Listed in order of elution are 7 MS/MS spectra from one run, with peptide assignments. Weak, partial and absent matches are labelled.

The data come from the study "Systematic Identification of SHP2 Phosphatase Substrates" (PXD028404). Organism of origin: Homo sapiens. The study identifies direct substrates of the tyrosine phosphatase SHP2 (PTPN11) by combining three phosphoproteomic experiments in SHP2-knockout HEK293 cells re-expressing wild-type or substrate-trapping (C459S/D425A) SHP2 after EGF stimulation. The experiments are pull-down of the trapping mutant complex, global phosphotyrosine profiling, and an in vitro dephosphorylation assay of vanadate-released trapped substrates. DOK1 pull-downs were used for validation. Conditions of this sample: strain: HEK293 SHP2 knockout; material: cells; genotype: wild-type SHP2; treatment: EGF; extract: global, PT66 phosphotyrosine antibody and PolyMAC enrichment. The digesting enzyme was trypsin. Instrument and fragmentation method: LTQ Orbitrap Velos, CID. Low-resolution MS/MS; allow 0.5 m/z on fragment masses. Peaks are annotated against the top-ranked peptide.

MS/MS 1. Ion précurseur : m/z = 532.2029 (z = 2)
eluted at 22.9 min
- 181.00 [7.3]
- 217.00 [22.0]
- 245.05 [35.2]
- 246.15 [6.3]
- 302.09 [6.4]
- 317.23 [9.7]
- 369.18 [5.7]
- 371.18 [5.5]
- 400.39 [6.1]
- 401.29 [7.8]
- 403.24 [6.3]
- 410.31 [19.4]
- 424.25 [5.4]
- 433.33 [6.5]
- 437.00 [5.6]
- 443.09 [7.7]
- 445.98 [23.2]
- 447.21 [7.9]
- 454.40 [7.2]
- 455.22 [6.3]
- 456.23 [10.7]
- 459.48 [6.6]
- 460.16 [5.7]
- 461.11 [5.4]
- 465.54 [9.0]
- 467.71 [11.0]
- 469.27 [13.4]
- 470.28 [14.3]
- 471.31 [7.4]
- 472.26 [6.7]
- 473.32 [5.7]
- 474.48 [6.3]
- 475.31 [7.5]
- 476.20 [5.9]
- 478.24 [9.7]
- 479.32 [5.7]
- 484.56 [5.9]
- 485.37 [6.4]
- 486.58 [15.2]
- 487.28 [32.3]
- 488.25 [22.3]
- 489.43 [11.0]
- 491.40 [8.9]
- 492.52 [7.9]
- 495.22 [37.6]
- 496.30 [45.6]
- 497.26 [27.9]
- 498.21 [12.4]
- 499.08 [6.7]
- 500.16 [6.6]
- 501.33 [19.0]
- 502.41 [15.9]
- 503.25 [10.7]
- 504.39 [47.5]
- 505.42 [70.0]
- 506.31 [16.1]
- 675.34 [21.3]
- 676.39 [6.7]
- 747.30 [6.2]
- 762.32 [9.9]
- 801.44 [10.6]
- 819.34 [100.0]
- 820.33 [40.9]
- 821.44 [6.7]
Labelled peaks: y3 +LGK at 317.23, y5 +Y[Phospho]D at 675.34, y6 +S at 762.32, y7 +G at 819.34, y7 2+ at 410.31, b2 +DE at 245.05, b3 +G at 302.09, b6 +SY[Phospho]D at 747.30, b4-H2O at 371.18, a2 at 217.00, y5 iso1 at 676.39, y7 iso1 at 820.33
ID: DEGSY[Phospho]DLGK (prob. 0.98)
Elemental formula: C41H63N10O21P | Protein's organism: Homo sapiens

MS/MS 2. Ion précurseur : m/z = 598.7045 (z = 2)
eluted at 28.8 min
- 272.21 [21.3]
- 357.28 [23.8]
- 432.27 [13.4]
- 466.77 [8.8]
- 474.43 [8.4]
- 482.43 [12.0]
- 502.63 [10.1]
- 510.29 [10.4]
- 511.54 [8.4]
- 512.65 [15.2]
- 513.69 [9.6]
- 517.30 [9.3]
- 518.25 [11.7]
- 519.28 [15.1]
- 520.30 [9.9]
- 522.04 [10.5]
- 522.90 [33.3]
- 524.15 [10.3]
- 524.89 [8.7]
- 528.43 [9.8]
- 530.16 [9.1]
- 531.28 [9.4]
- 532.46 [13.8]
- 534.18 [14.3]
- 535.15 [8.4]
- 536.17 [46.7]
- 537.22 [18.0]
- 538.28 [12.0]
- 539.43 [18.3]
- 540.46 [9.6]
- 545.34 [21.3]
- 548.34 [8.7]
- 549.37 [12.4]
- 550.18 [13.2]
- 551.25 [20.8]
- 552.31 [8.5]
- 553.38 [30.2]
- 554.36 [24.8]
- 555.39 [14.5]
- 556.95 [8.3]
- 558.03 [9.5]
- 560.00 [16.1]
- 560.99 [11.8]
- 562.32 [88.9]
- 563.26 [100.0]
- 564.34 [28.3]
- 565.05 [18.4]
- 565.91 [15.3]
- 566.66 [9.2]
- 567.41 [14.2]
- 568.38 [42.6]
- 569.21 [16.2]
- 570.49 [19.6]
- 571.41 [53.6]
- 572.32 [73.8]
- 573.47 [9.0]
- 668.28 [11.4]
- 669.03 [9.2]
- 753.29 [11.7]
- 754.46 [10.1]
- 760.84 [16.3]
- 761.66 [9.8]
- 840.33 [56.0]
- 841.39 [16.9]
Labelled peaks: y5 at 753.29, y6 +S at 840.33, b2 +IY[Phospho] at 357.28, y3-H2O at 563.26, y3-H2O iso1 at 564.34, y6 iso1 at 841.39
ID: IY[Phospho]SGDY[Phospho]YR (prob. 0.30); else LY[Phospho]SGDY[Phospho]YR (prob. 0.30); else IY[Phospho]SGDYY[Phospho]R (prob. 0.15)

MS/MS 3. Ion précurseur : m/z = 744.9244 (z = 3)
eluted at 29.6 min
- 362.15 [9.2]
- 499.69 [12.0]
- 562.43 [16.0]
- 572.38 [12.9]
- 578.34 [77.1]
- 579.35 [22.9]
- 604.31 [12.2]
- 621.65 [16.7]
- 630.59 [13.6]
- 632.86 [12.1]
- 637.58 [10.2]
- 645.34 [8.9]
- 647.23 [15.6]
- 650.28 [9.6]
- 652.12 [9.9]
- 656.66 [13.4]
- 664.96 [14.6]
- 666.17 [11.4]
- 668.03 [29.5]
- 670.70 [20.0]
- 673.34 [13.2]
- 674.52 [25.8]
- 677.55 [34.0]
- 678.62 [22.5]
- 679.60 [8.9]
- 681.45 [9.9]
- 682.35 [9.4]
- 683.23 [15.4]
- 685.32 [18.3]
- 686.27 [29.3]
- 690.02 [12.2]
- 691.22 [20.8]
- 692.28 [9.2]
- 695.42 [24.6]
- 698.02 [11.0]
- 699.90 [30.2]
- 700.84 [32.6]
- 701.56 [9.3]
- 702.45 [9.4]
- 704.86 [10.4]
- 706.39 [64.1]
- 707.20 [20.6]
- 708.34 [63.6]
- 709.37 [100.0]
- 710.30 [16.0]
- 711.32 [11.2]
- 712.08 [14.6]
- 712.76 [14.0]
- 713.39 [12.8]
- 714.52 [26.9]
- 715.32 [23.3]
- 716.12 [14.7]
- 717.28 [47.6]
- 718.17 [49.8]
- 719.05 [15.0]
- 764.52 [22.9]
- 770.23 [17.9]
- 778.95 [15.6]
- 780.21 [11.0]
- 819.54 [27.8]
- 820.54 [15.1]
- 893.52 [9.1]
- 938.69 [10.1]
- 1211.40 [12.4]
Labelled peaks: y5 at 578.34, y6 +V at 677.55, y7 +S at 764.52, y8 +E at 893.52, y12 2+ at 681.45, b10 at 1211.40, b11 2+ +E at 670.70, b13 2+ +ES at 778.95, b6-H3PO4 at 645.34, b9-H3PO4 2+ at 499.69, b12-H3PO4 2+ at 686.27, b14-H2O 2+ at 819.54, p-H3PO4 3+ at 712.76, y5 iso1 at 579.35
ID: M[Oxidation]LAES[Phospho]DES[Phospho]GDEESVSQTDK (prob. 0.90)
Elemental formula: C80H131N21O47P2S | Protein's organism: Homo sapiens

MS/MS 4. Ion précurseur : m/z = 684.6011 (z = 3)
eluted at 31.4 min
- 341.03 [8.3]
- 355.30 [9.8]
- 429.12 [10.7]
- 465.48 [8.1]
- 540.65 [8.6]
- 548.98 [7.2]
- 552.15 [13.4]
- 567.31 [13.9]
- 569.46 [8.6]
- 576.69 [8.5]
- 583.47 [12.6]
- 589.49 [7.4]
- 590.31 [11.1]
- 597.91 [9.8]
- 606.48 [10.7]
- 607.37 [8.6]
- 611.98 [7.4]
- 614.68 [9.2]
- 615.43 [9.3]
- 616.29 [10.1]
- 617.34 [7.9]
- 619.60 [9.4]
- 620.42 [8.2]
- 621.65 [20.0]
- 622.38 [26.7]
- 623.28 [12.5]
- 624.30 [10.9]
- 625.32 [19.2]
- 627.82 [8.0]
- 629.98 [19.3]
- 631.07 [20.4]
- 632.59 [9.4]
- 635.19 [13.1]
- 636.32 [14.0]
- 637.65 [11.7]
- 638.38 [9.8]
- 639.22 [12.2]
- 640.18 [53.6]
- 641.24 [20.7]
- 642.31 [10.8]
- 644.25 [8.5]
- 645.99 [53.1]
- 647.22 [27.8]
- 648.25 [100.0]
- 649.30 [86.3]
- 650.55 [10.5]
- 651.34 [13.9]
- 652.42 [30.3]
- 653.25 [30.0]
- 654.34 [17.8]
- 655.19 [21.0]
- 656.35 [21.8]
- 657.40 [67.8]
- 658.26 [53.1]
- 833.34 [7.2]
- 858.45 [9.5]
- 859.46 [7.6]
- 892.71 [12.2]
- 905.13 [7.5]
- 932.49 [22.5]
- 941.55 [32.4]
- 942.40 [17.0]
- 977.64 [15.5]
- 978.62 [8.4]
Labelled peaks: y5 at 615.43, y6 +Y[Phospho] at 858.45, y9 2+ +GS[Phospho]E at 606.48, y13 2+ at 833.34, y15 2+ +SE at 941.55, b6 at 625.32, b11-H3PO4 2+ at 548.98, p-H3PO4 3+ at 652.42
ID: VASETHSEGS[Phospho]EY[Phospho]EELPK (prob. 0.40); else VASETHS[Phospho]EGSEY[Phospho]EELPK (prob. 0.35); else VASETHS[Phospho]EGS[Phospho]EYEELPK (prob. 0.05)
The doubt is over which residue is modified.

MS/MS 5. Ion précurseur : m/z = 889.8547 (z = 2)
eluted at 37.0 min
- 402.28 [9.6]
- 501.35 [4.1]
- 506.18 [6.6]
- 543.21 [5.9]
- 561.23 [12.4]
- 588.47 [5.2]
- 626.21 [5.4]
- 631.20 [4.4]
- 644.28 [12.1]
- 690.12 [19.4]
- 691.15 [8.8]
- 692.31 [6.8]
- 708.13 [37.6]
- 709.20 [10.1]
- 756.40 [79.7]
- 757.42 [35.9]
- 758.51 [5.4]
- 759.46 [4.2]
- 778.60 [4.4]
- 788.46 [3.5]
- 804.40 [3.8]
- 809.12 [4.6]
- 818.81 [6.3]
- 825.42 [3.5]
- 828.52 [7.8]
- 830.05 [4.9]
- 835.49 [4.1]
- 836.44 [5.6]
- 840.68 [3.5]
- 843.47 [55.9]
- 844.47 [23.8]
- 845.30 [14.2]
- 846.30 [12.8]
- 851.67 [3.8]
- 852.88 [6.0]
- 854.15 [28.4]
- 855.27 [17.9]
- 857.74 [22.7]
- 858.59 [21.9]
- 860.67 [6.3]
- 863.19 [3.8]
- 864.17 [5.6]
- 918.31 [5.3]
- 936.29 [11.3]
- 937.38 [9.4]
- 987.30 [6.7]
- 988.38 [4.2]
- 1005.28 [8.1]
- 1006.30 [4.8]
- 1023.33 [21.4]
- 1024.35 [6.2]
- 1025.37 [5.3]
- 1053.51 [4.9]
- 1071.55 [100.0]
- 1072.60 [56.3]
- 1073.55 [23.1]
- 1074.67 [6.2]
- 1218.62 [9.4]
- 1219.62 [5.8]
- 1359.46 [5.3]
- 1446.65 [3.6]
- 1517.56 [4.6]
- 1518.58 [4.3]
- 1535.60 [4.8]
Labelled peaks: y4 at 402.28, y5 +V at 501.35, y6 +S at 588.47, y8 +PA at 756.40, y9 +S at 843.47, y11 +PM at 1071.55, y12 +M[Oxidation] at 1218.62, b4 at 561.23, b5 +M[Oxidation] at 708.13, b7 +PM at 936.29, b8 +S at 1023.33, b14 at 1535.60, y9-H2O at 825.42, y11-H2O at 1053.51, b4-H2O at 543.21, b5-H2O at 690.12, b7-H2O at 918.31, b8-H2O at 1005.28, b12-H2O at 1359.46, b13-H2O at 1446.65, b14-H2O at 1517.56, b5-H2O iso1 at 691.15, b5 iso1 at 709.20, y8 iso1 at 757.42, y9 iso1 at 844.47, b8 iso1 at 1024.35, y11 iso1 at 1072.60, y12 iso1 at 1219.62
ID: SDDY[Phospho]M[Oxidation]PMSPASVSAPK (prob. 0.99)
Elemental formula: C71H112N17O30PS2 | Protein's organism: Homo sapiens

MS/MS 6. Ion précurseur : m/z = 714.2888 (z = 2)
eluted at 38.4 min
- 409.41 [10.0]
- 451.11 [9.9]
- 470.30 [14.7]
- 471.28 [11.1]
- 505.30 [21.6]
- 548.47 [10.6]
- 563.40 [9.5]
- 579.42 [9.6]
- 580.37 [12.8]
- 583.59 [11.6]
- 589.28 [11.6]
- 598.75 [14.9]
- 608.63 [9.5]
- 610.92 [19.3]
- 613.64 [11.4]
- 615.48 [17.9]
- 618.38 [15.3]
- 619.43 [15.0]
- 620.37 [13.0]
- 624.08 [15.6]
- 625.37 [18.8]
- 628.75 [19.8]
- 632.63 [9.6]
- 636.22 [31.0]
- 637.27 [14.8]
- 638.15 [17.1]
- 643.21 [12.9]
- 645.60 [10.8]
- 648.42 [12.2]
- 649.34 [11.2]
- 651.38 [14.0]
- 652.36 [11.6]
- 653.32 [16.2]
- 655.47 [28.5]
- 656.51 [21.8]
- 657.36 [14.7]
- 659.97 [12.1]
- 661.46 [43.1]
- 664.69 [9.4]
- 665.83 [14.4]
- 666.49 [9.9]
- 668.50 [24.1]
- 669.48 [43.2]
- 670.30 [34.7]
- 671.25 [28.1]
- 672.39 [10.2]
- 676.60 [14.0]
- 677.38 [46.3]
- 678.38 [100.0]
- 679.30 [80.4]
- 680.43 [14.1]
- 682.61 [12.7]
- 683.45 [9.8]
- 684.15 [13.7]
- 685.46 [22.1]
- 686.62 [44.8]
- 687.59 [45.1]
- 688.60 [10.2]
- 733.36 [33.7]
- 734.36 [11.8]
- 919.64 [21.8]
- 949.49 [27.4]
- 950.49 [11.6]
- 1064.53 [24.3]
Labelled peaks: y3 +Y[Phospho]SR at 505.30, y4 +L at 618.38, y5 +D at 733.36, y7 +SE at 949.49, y8 +D at 1064.53, b6-H2O at 677.38, y5 iso1 at 734.36, y7 iso1 at 950.49
ID: YSLDSEDLY[Phospho]SR (prob. 0.70); else YSLDSEDLYS[Phospho]R (prob. 0.15)
The doubt is over which residue is modified.
Protein's organism: Homo sapiens

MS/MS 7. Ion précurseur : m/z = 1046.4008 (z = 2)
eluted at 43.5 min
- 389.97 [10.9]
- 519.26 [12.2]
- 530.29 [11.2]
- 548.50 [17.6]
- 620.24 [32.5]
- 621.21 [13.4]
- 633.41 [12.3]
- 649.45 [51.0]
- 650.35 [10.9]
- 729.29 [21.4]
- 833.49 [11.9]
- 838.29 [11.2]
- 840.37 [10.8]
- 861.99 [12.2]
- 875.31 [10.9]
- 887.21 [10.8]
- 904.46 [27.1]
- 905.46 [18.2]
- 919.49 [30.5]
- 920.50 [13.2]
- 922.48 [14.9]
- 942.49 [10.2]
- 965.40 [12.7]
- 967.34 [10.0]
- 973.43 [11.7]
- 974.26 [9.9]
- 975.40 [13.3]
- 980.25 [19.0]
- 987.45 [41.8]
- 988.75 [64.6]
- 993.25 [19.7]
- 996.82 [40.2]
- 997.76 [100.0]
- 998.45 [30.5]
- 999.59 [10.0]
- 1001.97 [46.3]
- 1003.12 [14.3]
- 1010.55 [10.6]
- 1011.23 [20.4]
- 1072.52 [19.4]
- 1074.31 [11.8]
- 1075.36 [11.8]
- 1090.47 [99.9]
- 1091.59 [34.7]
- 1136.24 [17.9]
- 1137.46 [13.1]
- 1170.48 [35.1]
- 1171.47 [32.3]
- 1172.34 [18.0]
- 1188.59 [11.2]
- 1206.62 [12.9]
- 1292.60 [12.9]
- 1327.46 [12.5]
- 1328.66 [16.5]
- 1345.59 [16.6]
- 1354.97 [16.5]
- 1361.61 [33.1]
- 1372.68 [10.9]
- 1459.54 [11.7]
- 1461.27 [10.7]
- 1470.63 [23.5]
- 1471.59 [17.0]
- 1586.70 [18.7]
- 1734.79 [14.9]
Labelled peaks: y7 at 649.45, y9 +TY[Phospho] at 993.25, y10 +P at 1090.47, y12 +SD at 1292.60, y13 +S[Phospho] at 1459.54, b3 +FLE at 389.97, b4 +E at 519.26, b5 +N at 633.41, b7 +S[Phospho]S at 887.21, b8 +D at 1001.97, y6-H2O at 530.29, y8-NH3 at 875.31, y9-H2O at 975.40, y13-H3PO4 at 1361.61, b8-H3PO4 at 904.46, b11-H3PO4 at 1345.59, p-H3PO4 2+ at 997.76, y7 iso1 at 650.35, b8-H3PO4 iso1 at 905.46, b8 iso1 at 1003.12, y10 iso1 at 1091.59
ID: FLEENS[Phospho]SDPTY[Phospho]TSSLGGK (prob. 0.40); else FLEENSS[Phospho]DPTY[Phospho]TSSLGGK (prob. 0.15)
The doubt is over which residue is modified.